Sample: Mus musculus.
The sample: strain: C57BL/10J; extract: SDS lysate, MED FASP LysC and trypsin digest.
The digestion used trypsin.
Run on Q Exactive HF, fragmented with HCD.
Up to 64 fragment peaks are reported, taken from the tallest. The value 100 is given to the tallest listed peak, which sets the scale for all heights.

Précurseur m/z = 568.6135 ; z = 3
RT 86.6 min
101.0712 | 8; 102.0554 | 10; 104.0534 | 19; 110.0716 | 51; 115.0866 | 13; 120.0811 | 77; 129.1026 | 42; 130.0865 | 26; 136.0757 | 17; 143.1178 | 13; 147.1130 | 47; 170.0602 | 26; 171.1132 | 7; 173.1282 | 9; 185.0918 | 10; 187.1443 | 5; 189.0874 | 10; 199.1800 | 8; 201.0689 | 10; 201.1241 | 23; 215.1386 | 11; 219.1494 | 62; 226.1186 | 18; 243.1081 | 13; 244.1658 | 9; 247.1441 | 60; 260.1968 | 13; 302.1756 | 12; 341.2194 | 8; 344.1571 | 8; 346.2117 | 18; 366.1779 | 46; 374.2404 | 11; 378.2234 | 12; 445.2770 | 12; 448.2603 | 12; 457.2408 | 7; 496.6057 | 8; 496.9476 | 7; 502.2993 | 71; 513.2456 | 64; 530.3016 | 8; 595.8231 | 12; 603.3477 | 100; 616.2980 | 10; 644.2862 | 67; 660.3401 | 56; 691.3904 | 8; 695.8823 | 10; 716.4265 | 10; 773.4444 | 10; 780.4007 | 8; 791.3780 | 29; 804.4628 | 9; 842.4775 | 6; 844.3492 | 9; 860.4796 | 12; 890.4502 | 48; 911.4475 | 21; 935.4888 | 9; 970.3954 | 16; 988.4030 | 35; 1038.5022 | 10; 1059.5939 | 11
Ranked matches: {"DIHFMPCSGLTGANLK": "65%", "DIHFMPCSGLTGANIK": "35%"}
The I/L forms fit the peaks equally well.
Peak assignments (best match):
104.05  Imm-M
110.07  Imm-H
120.08  Imm-F
129.10  y(1)-18
130.09  y(1)-17
143.12  int GL-28
147.11  y(1)
171.11  int GL
187.14  int LT-28
201.07  int PC
201.12  a(2)
215.14  int LT
243.11  int GAN
260.20  y(2)
302.18  y(6)^2+
344.16  int TGAN
366.18  b(3)
374.24  y(3)
378.22  y(8)-18^2+
445.28  y(4)
502.30  y(5)
513.25  b(4)
603.35  y(6)
644.29  b(5)
716.43  y(7)
773.44  y(8)
842.48  y(9)-18
844.35  b(7)
860.48  y(9)
970.40  b(9)-18
988.40  b(9)